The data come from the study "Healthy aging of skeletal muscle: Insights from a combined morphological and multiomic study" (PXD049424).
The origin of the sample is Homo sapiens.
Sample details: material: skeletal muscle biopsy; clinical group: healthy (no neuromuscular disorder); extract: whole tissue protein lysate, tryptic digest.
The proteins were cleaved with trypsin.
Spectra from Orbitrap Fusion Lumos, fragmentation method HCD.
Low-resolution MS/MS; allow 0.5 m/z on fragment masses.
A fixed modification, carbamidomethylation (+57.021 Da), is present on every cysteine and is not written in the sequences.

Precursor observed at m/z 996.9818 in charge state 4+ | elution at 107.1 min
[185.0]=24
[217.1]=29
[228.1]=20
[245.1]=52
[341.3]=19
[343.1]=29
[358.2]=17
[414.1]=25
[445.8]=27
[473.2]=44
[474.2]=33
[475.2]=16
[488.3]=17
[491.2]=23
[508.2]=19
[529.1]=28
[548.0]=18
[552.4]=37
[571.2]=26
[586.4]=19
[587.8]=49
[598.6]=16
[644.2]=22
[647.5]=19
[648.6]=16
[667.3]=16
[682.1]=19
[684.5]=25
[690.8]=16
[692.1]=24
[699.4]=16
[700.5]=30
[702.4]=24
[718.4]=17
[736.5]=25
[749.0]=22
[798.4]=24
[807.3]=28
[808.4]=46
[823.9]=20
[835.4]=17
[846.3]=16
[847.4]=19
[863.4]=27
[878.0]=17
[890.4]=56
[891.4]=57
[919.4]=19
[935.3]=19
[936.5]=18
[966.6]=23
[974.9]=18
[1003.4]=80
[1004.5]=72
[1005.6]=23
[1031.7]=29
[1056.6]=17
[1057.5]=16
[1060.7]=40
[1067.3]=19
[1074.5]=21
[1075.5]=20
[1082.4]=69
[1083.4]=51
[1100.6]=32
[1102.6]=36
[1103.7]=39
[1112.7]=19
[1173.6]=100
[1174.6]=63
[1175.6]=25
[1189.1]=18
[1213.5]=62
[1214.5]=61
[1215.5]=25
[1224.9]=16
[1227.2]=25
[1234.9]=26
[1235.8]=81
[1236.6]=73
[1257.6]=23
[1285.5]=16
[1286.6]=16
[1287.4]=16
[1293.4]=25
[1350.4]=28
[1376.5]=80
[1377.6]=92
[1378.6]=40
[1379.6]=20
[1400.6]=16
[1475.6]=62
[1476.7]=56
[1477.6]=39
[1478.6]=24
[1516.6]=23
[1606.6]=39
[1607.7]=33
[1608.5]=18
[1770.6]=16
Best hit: AAFNSGKVDIVAINDPFIDLNYMVYMFQYDSTHGK selected as M+1 (confidence 85%); alternatively another sequence or form (confidence 15%)
Formula: C182H267N43O54S2
Intensity explained: 37%
Bonds covered: 19 of 34
Source protein: Glyceraldehyde-3-phosphate dehydrogenase (GAPDH, P04406)
Location: 21-55
Precursor neutral mass: 3983.898 Da (M+1 peak)
Order taken from the database: A1-S5, G6-K7, V8-D9, P16-I18, D19-Y22, S31-K35
Assignments:
ion	m/z
b(9)++	445.8
b(5)+	491.2
y(5)+	529.1
b(12)++	587.8
y(6)+	644.2
y(7)+	807.3
y(20)+++	823.9
b(9)+	890.4
y(8)+	935.3
b(10)+	1003.4
y(17)++	1056.6
a(11)+	1074.5
y(9)+	1082.4
y(9)+ isotope	1083.4
b(11)+	1102.6
y(28)+++	1103.7
b(12)+	1173.6
b(12)+ isotope	1174.6
y(10)+	1213.5
y(20)++	1234.9
b(13)+	1286.6
b(13)+ isotope	1287.4
y(11)+	1376.5
b(14)+	1400.6
y(12)+	1475.6
y(12)+ isotope	1476.7
y(13)+	1606.6
y(13)+ isotope	1607.7